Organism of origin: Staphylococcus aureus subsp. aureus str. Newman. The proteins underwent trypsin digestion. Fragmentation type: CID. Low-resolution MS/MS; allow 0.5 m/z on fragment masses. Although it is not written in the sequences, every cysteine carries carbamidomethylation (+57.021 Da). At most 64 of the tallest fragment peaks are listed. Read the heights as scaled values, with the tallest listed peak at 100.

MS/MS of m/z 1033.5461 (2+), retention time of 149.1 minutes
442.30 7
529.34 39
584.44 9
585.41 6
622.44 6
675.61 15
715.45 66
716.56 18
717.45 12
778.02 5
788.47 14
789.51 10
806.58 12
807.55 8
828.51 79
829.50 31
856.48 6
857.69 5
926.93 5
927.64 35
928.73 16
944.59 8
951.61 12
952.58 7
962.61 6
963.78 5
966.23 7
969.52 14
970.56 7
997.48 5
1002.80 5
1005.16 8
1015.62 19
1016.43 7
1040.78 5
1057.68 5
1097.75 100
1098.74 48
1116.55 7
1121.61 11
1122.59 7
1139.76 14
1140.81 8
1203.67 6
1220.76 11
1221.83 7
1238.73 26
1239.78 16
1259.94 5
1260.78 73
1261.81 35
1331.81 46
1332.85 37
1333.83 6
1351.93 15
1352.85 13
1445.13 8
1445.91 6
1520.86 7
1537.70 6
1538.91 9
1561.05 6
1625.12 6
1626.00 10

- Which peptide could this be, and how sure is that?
  YLTEDIAYGLVLWSSLGR[Label:13C(6)15N(4)] (firm, 99%)

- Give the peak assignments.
  y4 (442.30) | y5 (529.34) | b5 (622.44) | y6 (715.45) | y6 M+1 (716.56) | b7-H2O (788.47) | b7 (806.58) | b7 M+1 (807.55) | y7 (828.51) | y7 M+1 (829.50) | y8 (927.64) | y8 M+1 (928.73) | b8-H2O (951.61) | b8-H2O M+1 (952.58) | b8 (969.52) | b8 M+1 (970.56) | y9 (1040.78) | y10 (1097.75) | y10 M+1 (1098.74) | b10-H2O (1121.61) | b10-H2O M+1 (1122.59) | b10 (1139.76) | b10 M+1 (1140.81) | b11-H2O (1220.76) | b11-H2O M+1 (1221.83) | b11 (1238.73) | b11 M+1 (1239.78) | y11 (1260.78) | y11 M+1 (1261.81) | y12 (1331.81) | y12 M+1 (1332.85) | b12 (1351.93) | b12 M+1 (1352.85) | b13-NH3 (1520.86)

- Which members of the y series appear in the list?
  y4, y5, y6, y7, y8, y9, y10, y11 and y12.

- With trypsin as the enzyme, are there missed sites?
  No site was missed.

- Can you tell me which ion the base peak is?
  mz=1097.75; ion=y10; description=the last 10 residues (GLVLWSSLGR), charge 1+

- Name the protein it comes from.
  6-phosphogluconate dehydrogenase, decarboxylating (NWMN_2201, A0A0H3KID5), residues 297 to 314.